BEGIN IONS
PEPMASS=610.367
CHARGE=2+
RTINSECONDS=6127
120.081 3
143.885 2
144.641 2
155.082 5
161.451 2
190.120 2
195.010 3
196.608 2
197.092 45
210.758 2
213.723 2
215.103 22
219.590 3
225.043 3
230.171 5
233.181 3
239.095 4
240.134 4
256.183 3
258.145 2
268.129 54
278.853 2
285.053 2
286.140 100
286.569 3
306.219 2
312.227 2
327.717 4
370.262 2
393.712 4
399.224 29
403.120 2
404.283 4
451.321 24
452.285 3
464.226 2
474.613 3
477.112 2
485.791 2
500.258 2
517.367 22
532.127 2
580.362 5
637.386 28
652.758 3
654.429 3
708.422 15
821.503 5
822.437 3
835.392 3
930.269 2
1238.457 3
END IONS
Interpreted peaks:
m/z 451.32: y1 +K[TMTpro]
m/z 580.36: y2 +E
m/z 637.39: y3 +G
m/z 708.42: y4 +A
m/z 821.50: y5 +L
m/z 215.10: b2 +[Acetyl]-AT
m/z 286.14: b3 +A
m/z 399.22: b4 +L
m/z 197.09: b2-H2O
m/z 268.13: b3-H2O
m/z 258.15: a3
First choice: [Acetyl]-ATALLAGEK[TMTpro] - 99%
Formula: C48[13C]7H95N11[15N]2O17; Calculated monoisotopic mass: 1218.7144 Da; Explained intensity: 71%; Measured neutral mass: 1218.719 Da; Residues the ladder does not order: A1-T2

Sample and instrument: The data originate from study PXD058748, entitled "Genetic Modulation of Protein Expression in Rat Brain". Sample species: Rattus norvegicus. Proteins were proteolysed with trypsin. The instrument in this experiment was Orbitrap Fusion; ions were fragmented by HCD.